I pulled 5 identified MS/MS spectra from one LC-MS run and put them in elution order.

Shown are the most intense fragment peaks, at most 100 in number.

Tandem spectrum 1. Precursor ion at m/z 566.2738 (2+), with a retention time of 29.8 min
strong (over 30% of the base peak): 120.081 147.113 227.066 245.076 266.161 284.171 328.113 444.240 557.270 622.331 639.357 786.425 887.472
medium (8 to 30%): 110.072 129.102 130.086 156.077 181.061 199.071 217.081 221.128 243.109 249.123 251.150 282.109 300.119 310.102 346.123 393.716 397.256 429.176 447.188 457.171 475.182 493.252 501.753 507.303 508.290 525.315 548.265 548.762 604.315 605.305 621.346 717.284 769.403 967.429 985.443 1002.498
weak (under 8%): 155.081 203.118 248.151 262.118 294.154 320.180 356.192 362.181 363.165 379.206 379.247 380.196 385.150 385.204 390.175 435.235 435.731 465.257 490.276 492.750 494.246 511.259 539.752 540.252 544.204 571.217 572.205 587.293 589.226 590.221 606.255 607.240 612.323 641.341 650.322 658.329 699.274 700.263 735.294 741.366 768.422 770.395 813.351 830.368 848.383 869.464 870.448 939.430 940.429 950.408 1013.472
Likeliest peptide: Q(deam)DTFNQLHK 99%
Neutral mass: 1130.533 Da
Peak identities:
639.357: y5+
120.081: imm(F)
284.171: y2+
557.270: parent-H2O++
786.425: y6+
147.113: y1+
887.472: y7+
444.240: y7++
266.161: y2-H2O+
245.076: b2+
227.066: b2-H2O+
622.331: y5-NH3+
328.113: b3-H2O+
397.256: y3+
221.128: int. TF-CO
130.086: y1-NH3+
393.716: y6++
525.315: y4+
217.081: a2+
110.072: imm(H)
508.290: y4-NH3+
717.284: b6-H2O+
251.150: int. LH
493.252: int. NQLH
501.753: y8++
475.182: b4-H2O+
1002.498: y8+
769.403: y6-NH3+
346.123: b3+
967.429: b8-H2O+
243.109: int. NQ
129.102: y1-H2O+
249.123: int. TF
985.443: b8+
507.303: y4-H2O+
435.235: y7-H2O++
589.226: b5-H2O+
262.118: int. FN
356.192: int. NQL
435.731: y7-NH3++
385.204: y6-NH3++
830.368: b7-H2O+
870.448: y7-NH3+
390.175: int. FNQ
492.750: y8-H2O++
363.165: int. TFN
379.206: int. QLH
320.180: y5++
869.464: y7-H2O+
379.247: y3-H2O+
848.383: b7+
607.240: b5+
735.294: b6+

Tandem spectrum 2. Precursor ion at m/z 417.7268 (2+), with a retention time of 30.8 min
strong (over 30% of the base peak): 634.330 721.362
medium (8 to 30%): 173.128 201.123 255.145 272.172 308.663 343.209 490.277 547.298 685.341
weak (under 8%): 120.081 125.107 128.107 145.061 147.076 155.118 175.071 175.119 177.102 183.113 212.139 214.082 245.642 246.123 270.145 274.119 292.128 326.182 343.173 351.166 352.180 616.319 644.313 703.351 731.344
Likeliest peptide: ISSGFAPR 99%
Neutral mass: 833.439 Da
Peak identities:
634.330: y6+
721.362: y7+
173.128: a2+
547.298: y5+
201.123: b2+
343.209: y3+
255.145: y2-NH3+
308.663: y6-H2O++
490.277: y4+
272.172: y2+
703.351: y7-H2O+
274.119: int. SGF-H2O
183.113: b2-H2O+
120.081: imm(F)
270.145: b3-H2O+
175.119: y1+
326.182: y3-NH3+
292.128: int. SGF
616.319: y6-H2O+
245.642: y4++
175.071: int. SS
145.061: int. SG
147.076: int. SS-CO
352.180: y7-H2O++

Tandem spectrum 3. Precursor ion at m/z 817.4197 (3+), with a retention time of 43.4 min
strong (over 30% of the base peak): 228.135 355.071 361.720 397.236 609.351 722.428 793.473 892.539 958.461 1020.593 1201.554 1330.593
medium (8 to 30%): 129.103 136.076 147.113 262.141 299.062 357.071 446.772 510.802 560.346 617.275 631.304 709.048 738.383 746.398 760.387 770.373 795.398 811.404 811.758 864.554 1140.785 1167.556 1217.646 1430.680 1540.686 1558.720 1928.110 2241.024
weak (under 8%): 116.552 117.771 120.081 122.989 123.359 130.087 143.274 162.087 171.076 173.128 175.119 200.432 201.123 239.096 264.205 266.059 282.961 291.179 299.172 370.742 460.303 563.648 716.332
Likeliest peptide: RQAGPVIAVQVENEYGSFNKDK selected as M+1 90%
Neutral mass: 2449.237 Da (M+1 peak)
Peak identities:
793.473: b8+
397.236: b8++
722.428: b7+
892.539: b9+
609.351: b6+
361.720: b7++
1201.554: y10+
1330.593: y11+
1020.593: b10+
958.461: y8+
228.135: int. VQ
446.772: b9++
811.404: parent-NH3+++
129.103: y1-H2O+
510.802: b10++
1540.686: y13-NH3+
262.141: y2+
795.398: y7+
746.398: b14++
136.076: imm(Y)
560.346: b11++
147.113: y1+
738.383: y6+
299.172: int. AVQ
120.081: imm(F)
130.087: y1-NH3+

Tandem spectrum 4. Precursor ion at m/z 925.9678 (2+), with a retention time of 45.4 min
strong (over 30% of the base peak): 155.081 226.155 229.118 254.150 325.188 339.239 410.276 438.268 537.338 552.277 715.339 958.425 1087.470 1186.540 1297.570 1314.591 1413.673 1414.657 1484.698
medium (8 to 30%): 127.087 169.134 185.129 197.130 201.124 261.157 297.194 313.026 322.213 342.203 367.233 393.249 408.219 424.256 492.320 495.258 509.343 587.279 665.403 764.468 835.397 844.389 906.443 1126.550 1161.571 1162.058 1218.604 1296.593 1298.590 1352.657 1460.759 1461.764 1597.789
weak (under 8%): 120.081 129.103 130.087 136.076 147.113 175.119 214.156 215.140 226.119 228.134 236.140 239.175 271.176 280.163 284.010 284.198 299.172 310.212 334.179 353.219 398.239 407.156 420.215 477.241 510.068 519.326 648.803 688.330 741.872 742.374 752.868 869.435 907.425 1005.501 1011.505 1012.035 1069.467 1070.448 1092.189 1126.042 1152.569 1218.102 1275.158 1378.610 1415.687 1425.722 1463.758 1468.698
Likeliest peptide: GPVIAVQVENEYGSFNK 99%
Neutral mass: 1849.921 Da
Peak identities:
254.150: b3+
1484.698: y13+
1314.591: y11+
1186.540: y10+
1087.470: y9+
1413.673: y12+
155.081: b2+
438.268: b5+
715.339: y6+
552.277: y5+
339.239: a4+
1297.570: y11-NH3+
537.338: b6+
229.118: int. VE
410.276: a5+
226.155: a3+
958.425: y8+
509.343: a6+
367.233: b4+
127.087: a2+
169.134: int. PV-CO
1597.789: y14+
665.403: b7+
495.258: y4+
764.468: b8+
1296.593: y11-H2O+
844.389: y7+
261.157: y2+
201.124: int. VE-CO
185.129: int. IA
197.130: int. PV
408.219: y3+
299.172: int. AVQ
477.241: y4-H2O+
310.212: int. PVI
228.134: int. VQ
129.103: y1-H2O+
236.140: b3-H2O+
284.198: int. VIA
130.087: y1-NH3+
1069.467: y9-H2O+
1070.448: y9-NH3+
147.113: y1+
519.326: b6-H2O+
648.803: y11-H2O++
136.076: imm(Y)
120.081: imm(F)
407.156: int. NEY
398.239: int. AVQV

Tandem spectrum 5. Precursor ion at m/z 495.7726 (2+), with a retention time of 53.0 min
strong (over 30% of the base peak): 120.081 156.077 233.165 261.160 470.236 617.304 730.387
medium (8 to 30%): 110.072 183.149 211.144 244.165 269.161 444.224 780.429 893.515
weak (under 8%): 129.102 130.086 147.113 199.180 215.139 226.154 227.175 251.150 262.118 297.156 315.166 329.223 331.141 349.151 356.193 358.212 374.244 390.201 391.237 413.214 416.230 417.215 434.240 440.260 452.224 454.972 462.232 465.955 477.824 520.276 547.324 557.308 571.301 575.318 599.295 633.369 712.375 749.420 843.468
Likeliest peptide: FLIFGGSIH 99%
Neutral mass: 989.531 Da
Peak identities:
233.165: a2+
261.160: b2+
120.081: imm(F)
617.304: y6+
156.077: y1+
730.387: y7+
470.236: y5+
269.161: y2+
110.072: imm(H)
413.214: y4+
374.244: b3+
599.295: y6-H2O+
349.151: int. FGGS
199.180: int. LI-CO
356.193: y3+
712.375: y7-H2O+
843.468: y8+
315.166: int. GGSI
262.118: int. FGG
452.224: y5-H2O+
227.175: int. LI
251.150: y2-H2O+

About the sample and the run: Source species: Homo sapiens. The fragmentation method was HCD.